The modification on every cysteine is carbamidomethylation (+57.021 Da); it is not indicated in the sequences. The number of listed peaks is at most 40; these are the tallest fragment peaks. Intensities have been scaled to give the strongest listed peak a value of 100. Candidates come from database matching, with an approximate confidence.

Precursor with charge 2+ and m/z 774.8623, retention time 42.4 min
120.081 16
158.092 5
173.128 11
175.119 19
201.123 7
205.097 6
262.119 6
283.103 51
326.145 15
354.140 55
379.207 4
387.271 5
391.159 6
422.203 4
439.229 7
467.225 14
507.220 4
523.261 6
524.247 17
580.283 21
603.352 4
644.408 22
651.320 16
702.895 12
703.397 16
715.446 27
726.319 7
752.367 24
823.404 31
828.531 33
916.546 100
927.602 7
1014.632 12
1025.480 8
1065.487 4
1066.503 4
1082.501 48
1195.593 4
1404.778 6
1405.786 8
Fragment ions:
y1 +R 175.119
y3 +GF 379.207
y5 +GS 523.261
y6 +G 580.283
y10 1025.480
y11 +G 1082.501
y12 +L 1195.593
b3 +[-17.0265]-QGN 283.103
b4 +A 354.140
b5 +L 467.225
b6 +G 524.247
y1-17 158.092
b6-17 507.220
a4 326.145
a5 439.229
internal-GF 205.097
imm(F) 120.081
Best match: [-17.0265]-QGNALGWATSGGSGFR
Confidence: high
Next best: none
Formula: C67H97N21O22 | Calculated monoisotopic mass: 1547.7117 Da | Intensity explained: 45% | Bonds covered: 8 of 15 | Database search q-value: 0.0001 | Neutral mass: 1547.710 Da

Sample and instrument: Experimental condition: method: data-dependent acquisition. The digestion used trypsin. The technique used to fragment the peptides was HCD.